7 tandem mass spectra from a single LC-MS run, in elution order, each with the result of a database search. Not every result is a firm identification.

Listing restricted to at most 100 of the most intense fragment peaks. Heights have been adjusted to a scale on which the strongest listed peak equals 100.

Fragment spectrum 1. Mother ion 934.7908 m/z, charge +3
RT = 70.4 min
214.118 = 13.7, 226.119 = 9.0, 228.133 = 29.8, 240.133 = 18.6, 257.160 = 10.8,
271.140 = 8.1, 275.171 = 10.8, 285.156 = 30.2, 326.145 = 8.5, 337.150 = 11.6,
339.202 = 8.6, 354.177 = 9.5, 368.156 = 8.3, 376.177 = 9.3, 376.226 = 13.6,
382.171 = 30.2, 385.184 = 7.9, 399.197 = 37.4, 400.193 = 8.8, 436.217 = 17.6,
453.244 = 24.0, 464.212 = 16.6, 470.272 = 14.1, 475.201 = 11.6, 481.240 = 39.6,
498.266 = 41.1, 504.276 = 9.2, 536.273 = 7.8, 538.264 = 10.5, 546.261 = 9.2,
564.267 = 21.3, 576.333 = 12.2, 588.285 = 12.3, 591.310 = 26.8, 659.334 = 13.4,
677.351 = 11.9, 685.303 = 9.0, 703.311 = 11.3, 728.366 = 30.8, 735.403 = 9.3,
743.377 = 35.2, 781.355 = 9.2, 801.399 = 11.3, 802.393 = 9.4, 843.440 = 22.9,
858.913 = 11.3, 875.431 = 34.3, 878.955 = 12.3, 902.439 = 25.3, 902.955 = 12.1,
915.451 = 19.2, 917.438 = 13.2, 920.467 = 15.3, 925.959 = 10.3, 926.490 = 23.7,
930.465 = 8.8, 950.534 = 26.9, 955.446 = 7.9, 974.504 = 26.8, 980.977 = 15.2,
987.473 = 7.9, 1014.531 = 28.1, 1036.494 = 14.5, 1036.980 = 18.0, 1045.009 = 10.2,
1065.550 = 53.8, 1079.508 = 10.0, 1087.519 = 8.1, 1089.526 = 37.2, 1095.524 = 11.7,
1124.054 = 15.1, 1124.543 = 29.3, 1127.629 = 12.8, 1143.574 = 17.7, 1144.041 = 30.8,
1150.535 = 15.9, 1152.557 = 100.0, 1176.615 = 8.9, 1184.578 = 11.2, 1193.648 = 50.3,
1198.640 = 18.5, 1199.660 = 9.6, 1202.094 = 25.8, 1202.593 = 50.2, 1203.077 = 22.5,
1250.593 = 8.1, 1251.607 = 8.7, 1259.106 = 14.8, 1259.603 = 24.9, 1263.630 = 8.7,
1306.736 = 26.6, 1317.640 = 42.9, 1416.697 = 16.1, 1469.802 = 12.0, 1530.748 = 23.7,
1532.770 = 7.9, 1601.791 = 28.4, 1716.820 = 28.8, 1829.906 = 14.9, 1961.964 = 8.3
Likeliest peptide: GNLNVGGTQMLDANVDIDVFHSKNDK at M+1 99%
Elemental formula: C118H189N35O42S | Backbone bonds with an ion: 21 of 25 | Precursor neutral mass: 2801.351 Da (M+1 peak)
Marked peaks: 1152.56 = y21^2 | 1202.59 = y10 | 1317.64 = y11 | 498.27 = b5 | 481.24 = b5-NH3 | 399.20 = b4 | 1089.53 = y9 | 875.43 = y7 | 1144.04 = y21-NH3^2 | 728.37 = y6 | 285.16 = b3 | 382.17 = b4-NH3 | 228.13 = internal NL | 1716.82 = y15 | 1601.79 = y14 | 591.31 = y5 | 974.50 = y8 | 1202.09 = y22^2 | 1259.60 = y23^2 M+1 | 1530.75 = y13 | 915.45 = y16^2 | 1416.70 = y12 | 980.98 = y17^2 | 1124.05 = y20^2 | 1829.91 = y16 | 1259.11 = y23^2 | 1036.49 = y18-NH3^2 | 470.27 = a5 | 214.12 = internal NV | 659.33 = y11^2 | 1095.52 = y19^2 | 858.91 = y15^2 | 801.40 = y14^2 | 257.16 = a3 | 538.26 = b6-NH3 | 1045.01 = y18^2 | 376.18 = y3 | 504.28 = y4 | 271.14 = internal NVG | 1250.59 = y23-NH3^2 | 955.45 = b10-NH3 | 536.27 = y9-H2O^2

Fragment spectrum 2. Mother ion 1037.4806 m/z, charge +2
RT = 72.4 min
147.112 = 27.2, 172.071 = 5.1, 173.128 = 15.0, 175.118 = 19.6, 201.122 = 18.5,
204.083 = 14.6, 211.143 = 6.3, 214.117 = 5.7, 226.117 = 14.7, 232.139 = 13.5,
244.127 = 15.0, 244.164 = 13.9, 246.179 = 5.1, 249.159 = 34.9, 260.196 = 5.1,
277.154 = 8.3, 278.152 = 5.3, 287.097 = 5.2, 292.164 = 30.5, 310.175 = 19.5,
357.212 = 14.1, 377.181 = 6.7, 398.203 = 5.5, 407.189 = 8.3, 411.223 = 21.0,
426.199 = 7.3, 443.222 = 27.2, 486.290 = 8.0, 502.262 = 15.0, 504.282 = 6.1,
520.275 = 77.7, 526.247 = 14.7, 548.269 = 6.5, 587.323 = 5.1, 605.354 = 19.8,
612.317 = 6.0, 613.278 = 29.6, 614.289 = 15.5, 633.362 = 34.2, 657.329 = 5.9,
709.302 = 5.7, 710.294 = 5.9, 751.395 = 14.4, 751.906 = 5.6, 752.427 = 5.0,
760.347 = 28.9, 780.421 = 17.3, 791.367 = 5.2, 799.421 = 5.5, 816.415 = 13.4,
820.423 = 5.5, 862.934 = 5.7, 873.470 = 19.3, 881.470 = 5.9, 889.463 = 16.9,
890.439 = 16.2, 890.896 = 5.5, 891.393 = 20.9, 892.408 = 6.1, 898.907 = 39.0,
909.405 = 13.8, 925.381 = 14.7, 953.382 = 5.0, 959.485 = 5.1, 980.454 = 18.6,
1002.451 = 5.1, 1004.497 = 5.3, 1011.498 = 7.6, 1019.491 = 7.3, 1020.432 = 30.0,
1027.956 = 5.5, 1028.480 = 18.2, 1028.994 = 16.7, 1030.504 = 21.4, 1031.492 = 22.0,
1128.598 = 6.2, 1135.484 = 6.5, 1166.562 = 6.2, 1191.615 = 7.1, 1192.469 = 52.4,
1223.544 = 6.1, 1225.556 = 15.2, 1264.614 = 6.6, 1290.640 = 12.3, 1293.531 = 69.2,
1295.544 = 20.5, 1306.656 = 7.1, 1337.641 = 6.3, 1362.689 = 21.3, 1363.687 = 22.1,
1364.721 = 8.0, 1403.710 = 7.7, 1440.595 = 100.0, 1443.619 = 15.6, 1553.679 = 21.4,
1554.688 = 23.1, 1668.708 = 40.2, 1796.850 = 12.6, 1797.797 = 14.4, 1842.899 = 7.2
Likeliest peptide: IYKDIFTGDEMFSDTYK at M+1 99%
Elemental formula: C95H137N19O31S | Backbone bonds with an ion: 14 of 16 | Precursor neutral mass: 2072.947 Da (M+1 peak)
Marked peaks: 1440.60 = y12 | 520.28 = b4 | 1293.53 = y11 | 1192.47 = y10 | 1668.71 = y14 | 898.91 = y15^2 | 249.16 = a2 | 633.36 = b5 | 292.16 = y2-H2O | 1020.43 = y8 | 613.28 = y5 | 760.35 = y6 | 147.11 = y1 | 1554.69 = y13 M+1 | 1553.68 = y13 | 411.22 = y3 | 891.39 = y7 | 310.18 = y2 | 1028.48 = precursor-NH3^2 | 780.42 = b6 | 244.13 = internal KD | 502.26 = b4-H2O | 526.25 = y4 | 357.21 = internal KDI | 407.19 = internal YKD | 277.15 = b2 | 504.28 = internal KDIF | 881.47 = b7 | 1027.96 = precursor-H2O^2 | 752.43 = a6

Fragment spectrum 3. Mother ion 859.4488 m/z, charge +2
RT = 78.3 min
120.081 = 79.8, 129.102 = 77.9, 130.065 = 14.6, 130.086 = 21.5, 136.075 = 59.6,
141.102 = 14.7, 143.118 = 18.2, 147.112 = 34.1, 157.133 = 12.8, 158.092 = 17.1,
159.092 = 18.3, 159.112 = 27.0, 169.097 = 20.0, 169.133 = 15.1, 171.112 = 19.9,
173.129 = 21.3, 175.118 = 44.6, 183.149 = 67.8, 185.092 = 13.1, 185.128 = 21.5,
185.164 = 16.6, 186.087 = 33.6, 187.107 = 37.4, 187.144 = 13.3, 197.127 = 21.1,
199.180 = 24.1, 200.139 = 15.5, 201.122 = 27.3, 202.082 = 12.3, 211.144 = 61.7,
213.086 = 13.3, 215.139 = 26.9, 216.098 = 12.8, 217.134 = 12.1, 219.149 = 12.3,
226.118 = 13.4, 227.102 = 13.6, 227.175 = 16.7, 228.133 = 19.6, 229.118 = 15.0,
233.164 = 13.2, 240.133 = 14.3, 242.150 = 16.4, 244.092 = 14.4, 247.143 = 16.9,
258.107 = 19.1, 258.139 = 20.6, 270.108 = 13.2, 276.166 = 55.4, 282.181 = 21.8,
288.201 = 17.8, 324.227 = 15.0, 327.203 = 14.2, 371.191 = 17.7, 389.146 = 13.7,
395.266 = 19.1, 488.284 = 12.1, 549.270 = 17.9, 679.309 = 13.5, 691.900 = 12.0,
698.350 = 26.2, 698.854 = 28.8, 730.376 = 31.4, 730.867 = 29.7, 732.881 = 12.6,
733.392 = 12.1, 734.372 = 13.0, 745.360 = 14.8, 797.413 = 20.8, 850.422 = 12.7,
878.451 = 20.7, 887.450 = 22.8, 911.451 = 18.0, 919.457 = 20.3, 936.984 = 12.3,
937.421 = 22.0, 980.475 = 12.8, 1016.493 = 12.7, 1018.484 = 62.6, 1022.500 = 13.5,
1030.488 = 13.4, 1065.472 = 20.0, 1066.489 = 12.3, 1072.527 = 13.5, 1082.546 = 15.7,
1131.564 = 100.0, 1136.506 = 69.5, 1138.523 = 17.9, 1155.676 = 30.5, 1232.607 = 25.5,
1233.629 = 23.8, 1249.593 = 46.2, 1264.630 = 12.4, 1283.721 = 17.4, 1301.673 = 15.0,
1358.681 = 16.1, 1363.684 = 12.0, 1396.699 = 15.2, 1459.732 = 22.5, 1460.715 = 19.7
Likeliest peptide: IAEGITLPELGMTQDK at M+2 80%
Precursor neutral mass: 1716.883 Da (M+2 peak)
Marked peaks: 1131.56 = y10 | 129.10 = y1-H2O | 1018.48 = y9 | 147.11 = y1 | 1232.61 = y11 | 130.09 = y1-NH3 | 185.13 = b2 | 371.19 = b4 | 679.31 = y6 | 157.13 = a2

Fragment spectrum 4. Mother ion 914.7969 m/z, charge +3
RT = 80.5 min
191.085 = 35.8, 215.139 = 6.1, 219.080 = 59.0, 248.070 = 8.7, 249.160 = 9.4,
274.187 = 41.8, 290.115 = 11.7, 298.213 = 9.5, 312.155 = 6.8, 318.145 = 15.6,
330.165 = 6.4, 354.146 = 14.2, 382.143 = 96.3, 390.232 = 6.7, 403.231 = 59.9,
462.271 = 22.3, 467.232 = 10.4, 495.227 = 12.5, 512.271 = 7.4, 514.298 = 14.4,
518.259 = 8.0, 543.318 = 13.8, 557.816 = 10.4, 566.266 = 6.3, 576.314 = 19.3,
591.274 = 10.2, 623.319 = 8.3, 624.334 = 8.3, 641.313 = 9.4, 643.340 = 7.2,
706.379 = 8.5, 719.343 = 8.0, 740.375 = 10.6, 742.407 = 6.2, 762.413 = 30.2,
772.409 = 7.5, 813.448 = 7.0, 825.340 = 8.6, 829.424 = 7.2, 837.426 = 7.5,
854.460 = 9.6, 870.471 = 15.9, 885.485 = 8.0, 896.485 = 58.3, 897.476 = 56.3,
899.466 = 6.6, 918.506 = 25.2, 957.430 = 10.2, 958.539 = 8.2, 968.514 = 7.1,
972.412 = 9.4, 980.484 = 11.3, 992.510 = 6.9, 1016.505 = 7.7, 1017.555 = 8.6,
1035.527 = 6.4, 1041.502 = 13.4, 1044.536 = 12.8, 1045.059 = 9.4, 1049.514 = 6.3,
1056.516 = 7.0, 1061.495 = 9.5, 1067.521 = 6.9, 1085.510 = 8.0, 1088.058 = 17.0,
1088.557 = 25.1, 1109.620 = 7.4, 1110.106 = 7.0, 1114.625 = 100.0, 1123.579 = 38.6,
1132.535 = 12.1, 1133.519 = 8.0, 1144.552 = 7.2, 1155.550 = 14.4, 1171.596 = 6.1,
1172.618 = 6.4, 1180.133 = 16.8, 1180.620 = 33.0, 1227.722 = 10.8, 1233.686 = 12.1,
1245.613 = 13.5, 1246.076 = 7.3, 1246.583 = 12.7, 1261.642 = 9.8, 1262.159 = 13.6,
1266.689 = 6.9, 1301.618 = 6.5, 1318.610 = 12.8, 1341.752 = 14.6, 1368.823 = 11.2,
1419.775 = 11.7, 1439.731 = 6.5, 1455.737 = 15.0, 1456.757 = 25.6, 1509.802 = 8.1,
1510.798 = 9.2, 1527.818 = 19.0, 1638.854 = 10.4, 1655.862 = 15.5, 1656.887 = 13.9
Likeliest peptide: M[Oxidation]AYIASGDFIQADNLPVGVSVWKDK at M+2 99%
Elemental formula: C124H190N30O38S | Backbone bonds with an ion: 18 of 24 | Precursor neutral mass: 2741.369 Da (M+2 peak)
Marked peaks: 1114.63 = y10 | 382.14 = b3 | 219.08 = b2 | 1123.58 = y21^2 | 191.09 = a2 | 762.41 = y6 | 1456.76 = y13 | 918.51 = y8 | 1088.56 = y20^2 M+1 | 576.31 = y4 | 1527.82 = y14 | 1088.06 = y20^2 | 1180.13 = y22^2 | 318.15 = b3-CH4SO | 1655.86 = y15 | 1341.75 = y12 | 354.15 = a3 | 1044.54 = y19^2 | 495.23 = b4 | 1227.72 = y11 | 467.23 = a4 | 1638.85 = y15-NH3 | 557.82 = y10^2 | 1261.64 = y23^2 | 972.41 = b9 | 1510.80 = y14-NH3 | 825.34 = b8 | 1017.56 = y9 | 1509.80 = y14-H2O | 1085.51 = b10 | 390.23 = y3 | 1439.73 = y13-NH3 | 1035.53 = y19-H2O^2 | 566.27 = b5 | 1171.60 = y22-NH3^2

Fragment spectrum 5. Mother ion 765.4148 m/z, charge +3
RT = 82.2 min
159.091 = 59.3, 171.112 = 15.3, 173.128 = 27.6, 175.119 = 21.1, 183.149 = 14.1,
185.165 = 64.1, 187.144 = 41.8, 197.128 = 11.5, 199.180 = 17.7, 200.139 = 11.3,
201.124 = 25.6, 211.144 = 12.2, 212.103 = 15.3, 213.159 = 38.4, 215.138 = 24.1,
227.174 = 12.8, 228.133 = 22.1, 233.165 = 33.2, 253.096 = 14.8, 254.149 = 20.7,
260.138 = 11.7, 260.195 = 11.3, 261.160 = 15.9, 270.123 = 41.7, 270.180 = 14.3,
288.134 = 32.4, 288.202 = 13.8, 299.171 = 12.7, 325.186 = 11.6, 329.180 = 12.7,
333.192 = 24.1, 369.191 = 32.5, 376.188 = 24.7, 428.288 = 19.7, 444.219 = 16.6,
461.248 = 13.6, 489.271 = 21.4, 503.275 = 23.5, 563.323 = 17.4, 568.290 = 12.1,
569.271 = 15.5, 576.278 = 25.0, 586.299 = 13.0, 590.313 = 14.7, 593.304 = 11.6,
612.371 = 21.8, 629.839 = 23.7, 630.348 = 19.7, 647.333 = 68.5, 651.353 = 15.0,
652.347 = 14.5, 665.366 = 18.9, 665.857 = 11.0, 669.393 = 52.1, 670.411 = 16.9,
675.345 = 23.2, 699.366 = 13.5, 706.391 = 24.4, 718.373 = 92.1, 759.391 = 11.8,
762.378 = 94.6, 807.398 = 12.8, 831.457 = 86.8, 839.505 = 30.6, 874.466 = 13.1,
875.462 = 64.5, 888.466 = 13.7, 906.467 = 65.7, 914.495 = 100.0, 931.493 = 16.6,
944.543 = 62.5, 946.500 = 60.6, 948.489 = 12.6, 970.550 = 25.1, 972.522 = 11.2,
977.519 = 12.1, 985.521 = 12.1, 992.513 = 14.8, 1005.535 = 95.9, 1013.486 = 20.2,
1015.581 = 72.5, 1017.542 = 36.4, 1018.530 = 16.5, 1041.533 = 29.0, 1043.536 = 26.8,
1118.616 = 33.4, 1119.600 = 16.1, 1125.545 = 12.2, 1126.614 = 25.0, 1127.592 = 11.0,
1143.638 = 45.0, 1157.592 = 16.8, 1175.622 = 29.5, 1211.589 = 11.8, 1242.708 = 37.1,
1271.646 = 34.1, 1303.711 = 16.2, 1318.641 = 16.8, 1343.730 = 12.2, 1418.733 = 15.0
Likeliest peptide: VVLHNIDDVLGTAAISVDQWK at M+1 99%
Elemental formula: C103H165N27O32 | Backbone bonds with an ion: 11 of 20 | Precursor neutral mass: 2293.223 Da (M+1 peak)
Marked peaks: 1005.54 = b9 | 762.38 = y6 | 906.47 = b8 | 875.46 = y7 | 946.50 = y8 | 159.09 = immonium W | 1017.54 = y9 | 1118.62 = b10 | 576.28 = y4 | 333.19 = y2 | 629.84 = b12-H2O^2 | 503.28 = b9^2 | 675.35 = y5 | 665.37 = b13-H2O^2 | 1157.59 = y11-H2O | 444.22 = y3-NH3 | 270.18 = internal VLG | 461.25 = y3 | 665.86 = b13-NH3^2

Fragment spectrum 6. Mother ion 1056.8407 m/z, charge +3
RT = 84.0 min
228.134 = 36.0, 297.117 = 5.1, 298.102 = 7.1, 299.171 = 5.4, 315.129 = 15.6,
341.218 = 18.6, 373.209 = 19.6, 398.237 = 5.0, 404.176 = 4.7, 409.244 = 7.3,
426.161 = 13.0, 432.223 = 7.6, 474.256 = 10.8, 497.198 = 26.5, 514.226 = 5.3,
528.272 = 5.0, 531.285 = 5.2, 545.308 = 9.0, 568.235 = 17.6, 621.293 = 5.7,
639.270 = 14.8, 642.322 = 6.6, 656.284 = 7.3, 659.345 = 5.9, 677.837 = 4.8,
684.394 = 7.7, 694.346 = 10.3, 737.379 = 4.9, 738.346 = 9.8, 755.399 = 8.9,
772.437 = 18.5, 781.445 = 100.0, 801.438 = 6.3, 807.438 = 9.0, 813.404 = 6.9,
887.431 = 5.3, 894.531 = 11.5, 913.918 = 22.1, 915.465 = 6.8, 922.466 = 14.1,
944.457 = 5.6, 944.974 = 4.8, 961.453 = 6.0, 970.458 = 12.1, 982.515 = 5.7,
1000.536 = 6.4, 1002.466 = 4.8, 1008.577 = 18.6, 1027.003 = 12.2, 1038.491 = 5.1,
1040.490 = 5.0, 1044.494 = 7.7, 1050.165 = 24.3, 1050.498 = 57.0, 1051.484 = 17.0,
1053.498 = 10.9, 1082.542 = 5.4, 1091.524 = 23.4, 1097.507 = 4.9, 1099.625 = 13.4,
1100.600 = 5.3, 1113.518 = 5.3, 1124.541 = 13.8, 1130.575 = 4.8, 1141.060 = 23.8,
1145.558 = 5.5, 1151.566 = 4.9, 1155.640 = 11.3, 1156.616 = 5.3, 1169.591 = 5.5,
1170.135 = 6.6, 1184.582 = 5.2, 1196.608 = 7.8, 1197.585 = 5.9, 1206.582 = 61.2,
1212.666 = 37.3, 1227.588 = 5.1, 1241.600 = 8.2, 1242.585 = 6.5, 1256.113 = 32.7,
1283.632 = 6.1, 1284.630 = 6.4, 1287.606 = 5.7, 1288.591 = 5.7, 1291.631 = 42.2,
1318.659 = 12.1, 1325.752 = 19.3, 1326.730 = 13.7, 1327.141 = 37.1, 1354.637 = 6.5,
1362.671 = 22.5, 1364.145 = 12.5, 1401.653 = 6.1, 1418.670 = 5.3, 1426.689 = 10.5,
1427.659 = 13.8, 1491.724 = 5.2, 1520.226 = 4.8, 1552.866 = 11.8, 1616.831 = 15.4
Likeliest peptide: QGEQAAAVMVELLGTYTSENASAAREDAQR at M+2 90%
Elemental formula: C130H212N40O50S | Backbone bonds with an ion: 11 of 29 | Precursor neutral mass: 3167.500 Da (M+2 peak)
Marked peaks: 1206.58 = y22^2 | 1050.50 = precursor-NH3^3 | 1291.63 = y24^2 | 1327.14 = y25^2 | 1256.11 = y23^2 | 497.20 = b5-NH3 | 1050.17 = precursor-H2O^3 | 1141.06 = y21^2 | 1091.52 = y20^2 | 1362.67 = y26^2 | 913.92 = y17^2 | 568.24 = b6-NH3 | 315.13 = b3 | 639.27 = b7-NH3 | 426.16 = b4-NH3 | 1027.00 = y19^2 | 970.46 = y18^2 | 1426.69 = y27^2 | 738.35 = b8-NH3 | 298.10 = b3-NH3 | 961.45 = y18-H2O^2 | 1197.59 = y22-H2O^2 | 514.23 = b5 | 297.12 = b3-H2O | 1097.51 = b11-NH3

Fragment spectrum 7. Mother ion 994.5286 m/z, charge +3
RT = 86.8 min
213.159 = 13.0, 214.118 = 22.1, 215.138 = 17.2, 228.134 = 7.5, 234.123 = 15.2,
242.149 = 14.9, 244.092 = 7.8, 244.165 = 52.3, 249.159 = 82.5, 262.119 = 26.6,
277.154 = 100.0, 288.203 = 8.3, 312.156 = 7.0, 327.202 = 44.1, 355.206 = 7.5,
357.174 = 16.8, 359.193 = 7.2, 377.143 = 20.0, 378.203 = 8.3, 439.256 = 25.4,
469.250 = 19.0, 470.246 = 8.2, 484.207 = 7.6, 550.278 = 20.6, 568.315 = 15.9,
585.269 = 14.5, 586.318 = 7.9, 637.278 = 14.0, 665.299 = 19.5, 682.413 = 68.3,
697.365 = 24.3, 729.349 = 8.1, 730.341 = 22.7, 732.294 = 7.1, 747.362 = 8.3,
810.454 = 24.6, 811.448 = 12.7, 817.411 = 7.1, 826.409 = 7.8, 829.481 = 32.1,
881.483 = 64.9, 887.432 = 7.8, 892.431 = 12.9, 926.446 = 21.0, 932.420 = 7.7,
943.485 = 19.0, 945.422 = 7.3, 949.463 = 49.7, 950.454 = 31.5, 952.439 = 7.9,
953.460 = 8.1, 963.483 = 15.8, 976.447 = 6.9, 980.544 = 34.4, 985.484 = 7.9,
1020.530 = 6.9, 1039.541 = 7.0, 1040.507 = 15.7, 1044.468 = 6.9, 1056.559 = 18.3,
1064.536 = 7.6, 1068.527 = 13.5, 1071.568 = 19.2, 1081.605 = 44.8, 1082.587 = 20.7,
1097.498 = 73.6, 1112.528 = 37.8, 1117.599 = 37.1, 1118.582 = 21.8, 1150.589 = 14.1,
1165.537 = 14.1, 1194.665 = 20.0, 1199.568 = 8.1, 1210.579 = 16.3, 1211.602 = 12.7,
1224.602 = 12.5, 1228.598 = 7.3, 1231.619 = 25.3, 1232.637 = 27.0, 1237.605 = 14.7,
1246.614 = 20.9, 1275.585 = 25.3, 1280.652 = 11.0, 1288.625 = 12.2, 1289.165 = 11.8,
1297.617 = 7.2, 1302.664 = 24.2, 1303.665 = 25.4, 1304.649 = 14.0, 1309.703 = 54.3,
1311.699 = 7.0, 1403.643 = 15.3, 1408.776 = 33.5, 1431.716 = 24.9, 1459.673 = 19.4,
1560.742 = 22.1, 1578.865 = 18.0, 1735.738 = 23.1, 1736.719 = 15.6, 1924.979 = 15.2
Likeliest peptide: IYLQDNPVLC[Carbamidomethyl]DAGLVDLTVALEVNHAK at M+1 99%
Elemental formula: C132H214N34O42S | Backbone bonds with an ion: 17 of 26 | Precursor neutral mass: 2980.564 Da (M+1 peak)
Marked peaks: 277.15 = b2 | 249.16 = a2 | 881.48 = y8 | 1309.70 = y12 | 1081.61 = y10 | 1117.60 = y21^2 | 980.54 = y9 | 1408.78 = y13 | 810.45 = y7 | 697.37 = y6 | 730.34 = b6-NH3 | 926.45 = b8-NH3 | 1194.67 = y11 | 1459.67 = b13 | 943.49 = b8 | 469.25 = y4 | 1056.56 = b9 | 1578.87 = y15 | 357.17 = internal LQD | 568.32 = y5 | 1924.98 = y18 | 242.15 = internal AGL | 585.27 = internal PVLC[Carbamidomethyl]D | 747.36 = b6 | 729.35 = b6-H2O | 1199.57 = b10-NH3 | 244.09 = internal DAG | 826.41 = b7-H2O | 355.21 = y3 | 1039.54 = b9-NH3

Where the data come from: Taxon: Nasonia vitripennis. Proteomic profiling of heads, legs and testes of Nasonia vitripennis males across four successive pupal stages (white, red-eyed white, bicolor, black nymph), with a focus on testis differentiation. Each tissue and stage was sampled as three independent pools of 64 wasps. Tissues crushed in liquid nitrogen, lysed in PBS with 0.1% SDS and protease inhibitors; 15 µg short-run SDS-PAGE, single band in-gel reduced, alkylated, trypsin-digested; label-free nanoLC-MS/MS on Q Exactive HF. The enzyme used for digestion was trypsin. Data were collected on Q Exactive HF.